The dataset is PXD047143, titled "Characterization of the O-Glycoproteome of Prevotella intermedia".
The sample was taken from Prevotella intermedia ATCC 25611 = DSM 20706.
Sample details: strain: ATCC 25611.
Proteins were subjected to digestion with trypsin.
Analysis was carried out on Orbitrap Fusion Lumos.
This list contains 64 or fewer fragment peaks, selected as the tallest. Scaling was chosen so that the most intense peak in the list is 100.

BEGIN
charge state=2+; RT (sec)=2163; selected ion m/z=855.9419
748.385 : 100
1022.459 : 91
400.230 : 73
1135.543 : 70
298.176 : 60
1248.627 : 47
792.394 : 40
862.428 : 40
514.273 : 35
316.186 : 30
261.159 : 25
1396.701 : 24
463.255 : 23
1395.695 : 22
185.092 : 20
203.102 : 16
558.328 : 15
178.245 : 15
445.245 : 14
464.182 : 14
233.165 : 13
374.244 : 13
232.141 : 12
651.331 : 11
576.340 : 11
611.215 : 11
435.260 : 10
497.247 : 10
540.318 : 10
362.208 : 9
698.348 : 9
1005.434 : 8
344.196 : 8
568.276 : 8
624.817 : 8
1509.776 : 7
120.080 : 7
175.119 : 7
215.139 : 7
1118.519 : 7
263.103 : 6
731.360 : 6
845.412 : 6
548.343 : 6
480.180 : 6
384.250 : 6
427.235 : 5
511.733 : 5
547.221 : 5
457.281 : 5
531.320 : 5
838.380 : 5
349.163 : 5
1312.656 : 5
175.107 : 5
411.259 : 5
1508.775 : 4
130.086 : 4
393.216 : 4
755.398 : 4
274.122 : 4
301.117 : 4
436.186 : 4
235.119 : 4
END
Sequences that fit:
1. TTLFLLC(+57.02)NPHNPAGR, 99%
Formula: C75H119N23O21S | Calculated monoisotopic mass: 1709.8672 Da | Matched intensity: 84% | Cleavages seen: 12 of 14 | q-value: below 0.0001 | Measured neutral mass: 1709.869 Da | Residues the ladder does not order: P12-A13
Fragment matches:
- imm. F, 120.080
- a2, 175.107
- y1, 175.119
- b2-H2O, 185.092
- b2, 203.102
- int(TL), 215.139
- y2, 232.141
- int(LF-CO), 233.165
- int(PH), 235.119
- int(LF), 261.159
- int(LC(+57.02)), 274.122
- b3-H2O, 298.176
- b3, 316.186
- int(TLF-H2O), 344.196
- int(NPH), 349.163
- int(TLF), 362.208
- int(LFL), 374.244
- y4, 400.230
- a4, 435.260
- b4-H2O, 445.245
- b4, 463.255
- y5-NH3, 497.247
- y9^2, 511.733
- y5, 514.273
- a5, 548.343
- b5-H2O, 558.328
- y10^2, 568.276
- b5, 576.340
- y11^2, 624.817
- y6, 651.331
- y12^2, 698.348
- y7-NH3, 731.360
- y7, 748.385
- y8, 862.428
- y9-NH3, 1005.434
- y9, 1022.459
- y10-NH3, 1118.519
- y10, 1135.543
- y11, 1248.627
- y12, 1395.695
- y12+i, 1396.701
- y13, 1508.775
- y13+i, 1509.776